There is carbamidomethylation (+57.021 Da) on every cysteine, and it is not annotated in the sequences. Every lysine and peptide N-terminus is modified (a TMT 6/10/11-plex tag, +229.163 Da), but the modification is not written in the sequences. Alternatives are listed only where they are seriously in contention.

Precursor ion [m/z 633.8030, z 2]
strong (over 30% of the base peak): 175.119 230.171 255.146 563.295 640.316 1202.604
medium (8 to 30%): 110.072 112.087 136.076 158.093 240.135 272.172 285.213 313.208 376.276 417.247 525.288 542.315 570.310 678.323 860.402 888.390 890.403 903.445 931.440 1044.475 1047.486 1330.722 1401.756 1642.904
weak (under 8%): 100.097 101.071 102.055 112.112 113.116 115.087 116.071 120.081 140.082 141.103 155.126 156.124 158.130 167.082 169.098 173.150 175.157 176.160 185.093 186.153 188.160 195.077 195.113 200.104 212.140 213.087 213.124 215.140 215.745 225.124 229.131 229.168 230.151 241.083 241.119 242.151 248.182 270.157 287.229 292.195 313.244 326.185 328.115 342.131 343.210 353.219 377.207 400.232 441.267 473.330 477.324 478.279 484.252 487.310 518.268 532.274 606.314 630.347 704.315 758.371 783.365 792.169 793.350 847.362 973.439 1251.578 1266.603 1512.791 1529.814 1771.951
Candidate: M[+15.9949]PDDYGAPR
Estimated probability: 0.99
Other contenders: n/a
Modified residues: oxidation on M1
Theoretical neutral mass: 1265.5913 Da
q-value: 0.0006
Protein match: rRNA-processing protein FCF1 homolog (FCF1, Q9Y324)
Residues: 189-197
Protein's organism: Homo sapiens
Order not fixed by the main ion series: none
Marked peaks: {"175.12": "y1", "272.17": "y2", "343.21": "y3", "400.23": "y4", "563.30": "y5", "678.32": "y6", "793.35": "y7", "890.40": "y8", "377.21": "b1", "704.32": "b4", "158.09": "y1-NH3", "255.15": "y2-NH3", "326.19": "y3-NH3", "525.29": "b3-CH4SO", "640.32": "b4-CH4SO", "860.40": "b6-CH4SO", "931.44": "b7-CH4SO", "1266.60": "p", "328.12": "int(PDD)", "112.09": "imm(R-NH3)", "136.08": "imm(Y)", "230.17": "whole tag"}

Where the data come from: The specimen is from Homo sapiens. Digestion was done with trypsin. Run on Q Exactive HF-X. Charge deconvolution was applied to those fragments whose charge was readable.